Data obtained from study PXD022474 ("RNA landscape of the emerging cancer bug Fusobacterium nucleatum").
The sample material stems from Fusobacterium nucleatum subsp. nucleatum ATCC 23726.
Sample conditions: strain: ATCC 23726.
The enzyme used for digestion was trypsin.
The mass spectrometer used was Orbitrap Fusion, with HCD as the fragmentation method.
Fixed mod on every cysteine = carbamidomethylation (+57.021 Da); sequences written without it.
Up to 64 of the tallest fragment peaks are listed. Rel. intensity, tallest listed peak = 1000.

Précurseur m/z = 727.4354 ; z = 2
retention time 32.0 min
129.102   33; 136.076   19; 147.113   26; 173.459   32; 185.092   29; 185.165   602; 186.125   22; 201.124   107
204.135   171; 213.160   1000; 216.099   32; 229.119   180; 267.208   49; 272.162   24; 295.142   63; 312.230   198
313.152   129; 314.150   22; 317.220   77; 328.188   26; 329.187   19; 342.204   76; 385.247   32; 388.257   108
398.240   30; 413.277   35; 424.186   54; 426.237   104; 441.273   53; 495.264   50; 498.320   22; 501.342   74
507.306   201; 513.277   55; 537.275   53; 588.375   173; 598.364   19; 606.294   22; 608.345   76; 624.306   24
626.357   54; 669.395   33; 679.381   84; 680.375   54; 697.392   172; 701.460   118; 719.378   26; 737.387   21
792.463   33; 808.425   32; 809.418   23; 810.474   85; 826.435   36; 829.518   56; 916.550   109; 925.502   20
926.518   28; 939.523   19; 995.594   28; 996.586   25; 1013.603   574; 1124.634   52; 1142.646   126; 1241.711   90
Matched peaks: 147.113 [y1 +K]; 204.135 [y2 +G]; 317.220 [y3 +I]; 388.257 [y4 +A]; 501.342 [y5 +L]; 588.375 [y6 +S]; 701.460 [y7 +L]; 829.518 [y8 +Q]; 916.550 [y9 +S]; 1013.603 [y10 +P]; 507.306 [y10^2]; 1142.646 [y11 +E]; 1241.711 [y12 +V]; 213.160 [b2 +VL]; 312.230 [b3 +V]; 441.273 [b4 +E]; 129.102 [y1-18]; 186.125 [y2-18]; 995.594 [y10-18]; 996.586 [y10-17]; 1124.634 [y11-18]; 669.395 [y13-17^2]; 185.165 [a2]; 413.277 [a4]; 185.092 [int(PS)]; 201.124 [int(LS)]; 216.099 [int(SQ)]; 229.119 [int(VE)]; 272.162 [int(SLA)]; 295.142 [int(PSQ-18)]; 313.152 [int(PSQ)]; 342.204 [int(LVE)]; 385.247 [int(LSLA)]; 426.237 [int(PSQL)]; 626.357 [int(PSQLSL)]
Best match: VLVEPSQLSLAIGK (99%)
Share of listed intensity explained: 80%
Bond coverage: 12 of 13
From protein: Transcription termination/antitermination protein NusA (nusA, D5RDJ3)
Residues: 312-325
Protein's organism: Fusobacterium nucleatum
Observed mass: 1452.856 Da
Residues whose order the peaks leave open: V1-L2